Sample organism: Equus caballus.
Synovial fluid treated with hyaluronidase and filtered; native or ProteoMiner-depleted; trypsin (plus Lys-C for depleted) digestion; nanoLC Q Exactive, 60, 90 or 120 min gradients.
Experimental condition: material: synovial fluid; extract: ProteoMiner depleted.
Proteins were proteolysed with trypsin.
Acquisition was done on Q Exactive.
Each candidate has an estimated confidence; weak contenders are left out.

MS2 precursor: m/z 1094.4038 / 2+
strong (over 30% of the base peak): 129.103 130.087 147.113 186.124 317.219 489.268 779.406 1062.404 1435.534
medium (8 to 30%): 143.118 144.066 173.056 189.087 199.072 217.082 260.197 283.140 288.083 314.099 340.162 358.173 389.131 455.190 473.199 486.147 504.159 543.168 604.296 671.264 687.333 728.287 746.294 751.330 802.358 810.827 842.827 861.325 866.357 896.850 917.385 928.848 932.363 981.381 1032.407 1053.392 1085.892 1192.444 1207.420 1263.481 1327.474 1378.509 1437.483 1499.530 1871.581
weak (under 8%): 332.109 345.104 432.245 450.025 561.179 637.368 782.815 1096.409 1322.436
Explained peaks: 129.103 y1-18, 317.219 y3, 489.268 y5, 147.113 y1, 1062.404 parent-64^2, 186.124 int(GK), 130.087 y1-17, 1435.534 y14-64, 1499.530 y14, 861.325 b9, 217.082 b2, 842.827 y16^2, 189.087 a2, 687.333 y7-64, 1263.481 y12-64, 810.827 y16-64^2, 896.850 y18-64^2, 199.072 b2-18, 751.330 y7, 604.296 y6, 932.363 b10, 314.099 b3-18, 358.173 int(GDGK), 746.294 b8, 173.056 int(DG), 1192.444 y11-64, 1327.474 y12, 260.197 y2, 1032.407 y10-64, 389.131 b4, 504.159 b5, 917.385 y9-64, 981.381 y9, 802.358 y8-64, 288.083 int(DGD), 928.848 y18^2, 486.147 b5-18, 671.264 b7-18, 543.168 b6-18, 866.357 y8, 1207.420 b12, 1437.483 b14, 728.287 b8-18, 1085.892 parent-17^2, 1378.509 y13-64, 1871.581 b18, 1322.436 b13, 345.104 int(DGDG), 332.109 b3, 432.245 y4, 561.179 b6, 1096.409 y10
Best hit: DTDGDGKGDAC[Carbamidomethyl]DDDM[Oxidation]DGDGIK
Confidence: very strong
Mods: carbamidomethylation on C11 and oxidation on M15
Calculated mass: 2186.7852 Da
Precursor error: +3.6 ppm
Bonds covered: 19 of 20
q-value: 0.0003
Protein: Thrombospondin-4 (THBS4, F7E0P3)
Residues: 556-576
Organism: Equus caballus
Observed mass: 2186.793 Da